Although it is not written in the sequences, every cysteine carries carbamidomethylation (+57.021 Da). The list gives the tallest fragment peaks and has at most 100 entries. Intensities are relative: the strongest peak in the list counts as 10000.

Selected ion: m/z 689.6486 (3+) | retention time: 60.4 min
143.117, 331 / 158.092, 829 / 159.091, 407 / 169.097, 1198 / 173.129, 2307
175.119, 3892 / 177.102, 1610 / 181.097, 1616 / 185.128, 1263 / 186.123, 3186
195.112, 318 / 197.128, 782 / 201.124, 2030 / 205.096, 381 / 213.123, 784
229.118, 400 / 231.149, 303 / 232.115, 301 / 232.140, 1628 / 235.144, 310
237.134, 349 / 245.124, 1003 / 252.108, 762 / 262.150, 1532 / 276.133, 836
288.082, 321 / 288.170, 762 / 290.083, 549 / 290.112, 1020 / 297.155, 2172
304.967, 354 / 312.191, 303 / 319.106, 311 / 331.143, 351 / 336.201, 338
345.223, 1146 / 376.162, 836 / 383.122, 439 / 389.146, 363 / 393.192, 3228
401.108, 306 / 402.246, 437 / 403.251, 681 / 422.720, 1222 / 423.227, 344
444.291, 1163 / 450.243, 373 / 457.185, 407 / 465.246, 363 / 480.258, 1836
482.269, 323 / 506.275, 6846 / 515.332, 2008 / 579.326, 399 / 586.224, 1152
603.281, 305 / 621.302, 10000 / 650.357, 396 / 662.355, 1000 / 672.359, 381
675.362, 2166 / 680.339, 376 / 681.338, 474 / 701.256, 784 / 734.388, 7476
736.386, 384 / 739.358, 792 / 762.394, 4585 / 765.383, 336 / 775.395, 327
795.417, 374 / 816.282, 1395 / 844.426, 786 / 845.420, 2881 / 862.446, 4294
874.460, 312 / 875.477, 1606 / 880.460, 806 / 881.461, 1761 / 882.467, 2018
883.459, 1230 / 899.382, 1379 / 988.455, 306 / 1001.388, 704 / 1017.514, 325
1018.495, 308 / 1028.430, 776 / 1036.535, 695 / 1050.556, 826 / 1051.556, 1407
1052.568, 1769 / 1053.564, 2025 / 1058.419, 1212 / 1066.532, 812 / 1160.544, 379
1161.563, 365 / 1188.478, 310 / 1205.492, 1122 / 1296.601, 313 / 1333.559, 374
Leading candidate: GKPAQCEN(+0.98)DGFQIDIMSR
Conf.: 95%
Modifications: deamidation on N8 | Calculated mass: 2065.9197 Da | Precursor error: +2.1 ppm | Intensity explained: 53% | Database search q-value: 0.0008 | Protein match: Uncharacterized protein (DPMN_145644, A0A9D4J1D9) | Protein positions: 172-189 | Protein's organism: Dreissena polymorpha
Fragment ions: 621.302 y5; 734.388 y6; 506.275 y4; 862.446 y7; 175.119 y1; 393.192 y3; 186.123 b2; 845.420 y7-NH3; 297.155 internal PAQ; 201.124 internal ID-CO; 177.102 internal GF-CO; 262.150 y2; 422.720 y7-H2O++; 1058.419 b10; 169.097 b2-NH3; 1205.492 b11; 245.124 y2-NH3; 376.162 y3-NH3; 276.133 internal FQ; 158.092 y1-NH3; 1066.532 y9; 844.426 y7-H2O; 701.256 internal PAQCEN(+0.98); 1001.388 b9; 290.083 internal CE; 457.185 internal PAQC; 229.118 internal ID; 205.096 internal GF; 1333.559 b12; 465.246 b5-NH3; 336.201 b4-H2O; 482.269 b5; 288.082 internal N(+0.98)DG; 1296.601 y11; 1188.478 b11-NH3

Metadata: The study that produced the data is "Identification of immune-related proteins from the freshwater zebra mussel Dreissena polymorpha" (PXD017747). The sample is from Dreissena polymorpha. Protease for the digest: trypsin. Acquisition was done on Q Exactive HF.